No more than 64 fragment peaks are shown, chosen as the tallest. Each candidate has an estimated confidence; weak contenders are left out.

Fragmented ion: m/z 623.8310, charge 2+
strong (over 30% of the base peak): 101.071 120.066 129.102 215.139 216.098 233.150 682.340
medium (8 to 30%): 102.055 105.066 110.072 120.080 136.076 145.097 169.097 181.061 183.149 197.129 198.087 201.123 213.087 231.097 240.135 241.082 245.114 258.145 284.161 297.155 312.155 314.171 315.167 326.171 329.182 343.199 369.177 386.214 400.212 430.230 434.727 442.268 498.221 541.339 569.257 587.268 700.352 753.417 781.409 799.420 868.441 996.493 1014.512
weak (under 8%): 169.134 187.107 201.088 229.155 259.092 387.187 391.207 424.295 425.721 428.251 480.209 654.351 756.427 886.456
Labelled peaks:
mz,ion
120.066,y1
233.150,y2
259.092,b2
387.187,b3
587.268,b5
700.352,b6
799.420,b7
400.212,b7^2
886.456,b8
1014.512,b9
215.139,y2-H2O
343.199,y3-H2O
430.230,y4-H2O
241.082,b2-H2O
369.177,b3-H2O
498.221,b4-H2O
569.257,b5-H2O
682.340,b6-H2O
781.409,b7-H2O
391.207,b7-H2O^2
868.441,b8-H2O
434.727,b8-H2O^2
996.493,b9-H2O
102.055,a1
231.097,a2
169.097,int VS-H2O
187.107,int VS
198.087,int SQ-H2O
201.088,int EA
216.098,int SQ
240.135,int EK-H2O
258.145,int EK
297.155,int VSQ-H2O
314.171,int EAL
315.167,int VSQ
329.182,int KEA
428.251,int LVSQ
442.268,int KEAL
101.071,immonium Q
Potential peptides: {"EEKEALVSQLT": "very strong, 99%"}
Mods: none
Mass error: +1.8 ppm
Share of listed intensity explained: 69%
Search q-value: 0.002
Neutral mass: 1245.647 Da
Residues whose order the peaks leave open: E4-A5

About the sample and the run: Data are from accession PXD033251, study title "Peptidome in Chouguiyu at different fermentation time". organism=Siniperca chuatsi. The study profiles the peptidome of Chouguiyu, a traditional fermented mandarin fish, after 0, 4 and 8 days of fermentation, with three samples per time point. It aims to identify ACE inhibitory peptides, their precursor proteins, and the microbes whose proteases may form them. The sample: material: fermented fish (Chouguiyu); treatment: spontaneous fermentation; time: 8 days fermentation; extract: peptide extract (0.01 M HCl, ethanol deproteinised). Proteolytic digestion was not part of the sample preparation. Instrument: Q Exactive HF; fragmentation: HCD.